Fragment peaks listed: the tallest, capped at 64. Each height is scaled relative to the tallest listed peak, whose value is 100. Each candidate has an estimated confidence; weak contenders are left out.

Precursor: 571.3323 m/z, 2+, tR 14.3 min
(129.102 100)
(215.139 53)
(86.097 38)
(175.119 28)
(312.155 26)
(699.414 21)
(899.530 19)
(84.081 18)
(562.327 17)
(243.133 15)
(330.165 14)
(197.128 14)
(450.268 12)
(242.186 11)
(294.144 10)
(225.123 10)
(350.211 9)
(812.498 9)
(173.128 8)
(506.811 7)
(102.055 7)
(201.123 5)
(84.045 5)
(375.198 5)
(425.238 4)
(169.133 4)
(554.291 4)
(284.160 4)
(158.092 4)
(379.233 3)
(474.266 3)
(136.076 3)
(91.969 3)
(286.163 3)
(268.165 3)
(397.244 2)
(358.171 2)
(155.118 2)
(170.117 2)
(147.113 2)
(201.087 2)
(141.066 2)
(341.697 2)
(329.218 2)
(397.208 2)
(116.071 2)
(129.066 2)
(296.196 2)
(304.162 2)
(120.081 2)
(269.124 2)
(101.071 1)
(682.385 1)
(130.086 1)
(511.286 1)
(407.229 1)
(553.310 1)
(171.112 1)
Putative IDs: {"ELSLKPVAER": "99%"}
Modified residues: none
Elemental formula: C50H88N14O16
Calculated monoisotopic mass: 1140.6503 Da
Error: -0.2 ppm
Neutral mass: 1140.650 Da
Order taken from the database: none
Peak identities:
(129.102 100) (unassigned)
(215.139 53) (a2)
(86.097 38) (imm L/I)
(175.119 28) (y1)
(312.155 26) (b3-H2O)
(699.414 21) (y6)
(899.530 19) (y8)
(84.081 18) (imm K-NH3)
(562.327 17) (prec-H2O(2+))
(243.133 15) (b2)
(330.165 14) (b3)
(197.128 14) (int PV)
(450.268 12) (y8(2+))
(242.186 11) (int LK)
(294.144 10) (unassigned)
(225.123 10) (b2-H2O)
(350.211 9) (y6(2+))
(812.498 9) (y7)
(173.128 8) (int LS-CO)
(506.811 7) (y9(2+))
(102.055 7) (a1)
(201.123 5) (int LS)
(84.045 5) (imm E-H2O)
(375.198 5) (y3)
(425.238 4) (b4-H2O)
(169.133 4) (int PV-CO)
(554.291 4) (y5-NH3)
(284.160 4) (unassigned)
(158.092 4) (y1-NH3)
(379.233 3) (unassigned)
(474.266 3) (y4)
(136.076 3) (unassigned)
(91.969 3) (unassigned)
(286.163 3) (y5(2+))
(268.165 3) (int PVA)
(397.244 2) (unassigned)
(358.171 2) (y3-NH3)
(155.118 2) (unassigned)
(170.117 2) (unassigned)
(147.113 2) (unassigned)
(201.087 2) (int AE)
(141.066 2) (unassigned)
(341.697 2) (y6-NH3(2+))
(329.218 2) (int SLK)
(397.208 2) (int PVAE)
(116.071 2) (unassigned)
(129.066 2) (unassigned)
(296.196 2) (unassigned)
(304.162 2) (y2)
(120.081 2) (unassigned)
(269.124 2) (unassigned)
(101.071 1) (unassigned)
(682.385 1) (y6-NH3)
(130.086 1) (unassigned)
(511.286 1) (unassigned)
(407.229 1) (unassigned)
(553.310 1) (y5-H2O)
(171.112 1) (int VA)

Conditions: Cleavage enzyme: trypsin. The peptide ions were fragmented by HCD; the mass spectrometer was Q Exactive.